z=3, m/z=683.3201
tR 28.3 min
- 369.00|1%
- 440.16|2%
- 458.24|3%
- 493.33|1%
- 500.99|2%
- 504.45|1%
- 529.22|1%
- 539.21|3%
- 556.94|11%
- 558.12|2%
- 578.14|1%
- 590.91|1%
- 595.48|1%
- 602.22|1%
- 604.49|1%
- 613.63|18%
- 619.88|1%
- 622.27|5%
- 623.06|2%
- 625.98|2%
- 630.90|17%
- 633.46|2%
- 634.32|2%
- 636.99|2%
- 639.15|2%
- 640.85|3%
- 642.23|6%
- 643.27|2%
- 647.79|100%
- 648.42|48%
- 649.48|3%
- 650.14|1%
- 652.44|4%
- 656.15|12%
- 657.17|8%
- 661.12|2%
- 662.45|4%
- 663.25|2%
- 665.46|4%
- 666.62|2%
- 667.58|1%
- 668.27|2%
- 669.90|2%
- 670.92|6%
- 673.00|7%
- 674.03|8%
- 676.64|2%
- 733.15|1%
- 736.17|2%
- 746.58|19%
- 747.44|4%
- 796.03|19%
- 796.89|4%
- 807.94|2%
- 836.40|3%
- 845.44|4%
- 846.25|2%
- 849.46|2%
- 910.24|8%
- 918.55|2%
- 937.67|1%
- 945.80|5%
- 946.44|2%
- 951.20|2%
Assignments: 440.16 b5-H2O, 458.24 b5, 556.94 y10++, 613.63 y11-H2O++ or y11-NH3++, 622.27 y11++, 630.90 y17+++, 673.00 y12++, 746.58 y13++, 796.03 y14++, 845.44 y15++
Possible sequences:
1. TGAEVVFTMPAHC[+57.0215]PVC[+57.0215]GSK | near certain
Elemental formula: C87H138N24O27S3 | Theoretical neutral mass: 2046.9325 Da | Precursor mass error: +2.9 ppm | Matched intensity: 26% | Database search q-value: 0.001 | Protein: DNA ligase (ligA, A0ABT5UTA0) | Protein's organism: Eubacterium limosum | Precursor neutral mass: 2046.938 Da

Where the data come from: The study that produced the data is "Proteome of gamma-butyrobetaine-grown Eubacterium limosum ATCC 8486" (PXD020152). Organism of origin: Eubacterium limosum. Experimental condition: strain: ATCC 8486; genome: CP019962.1; material: cells; treatment: gamma-butyrobetaine as growth substrate; dose: 50 mM; medium: defined anaerobic low salt medium. Digested with trypsin. MS instrument: Orbitrap Fusion. Fragments were measured at unit resolution, so match them within 0.5 m/z.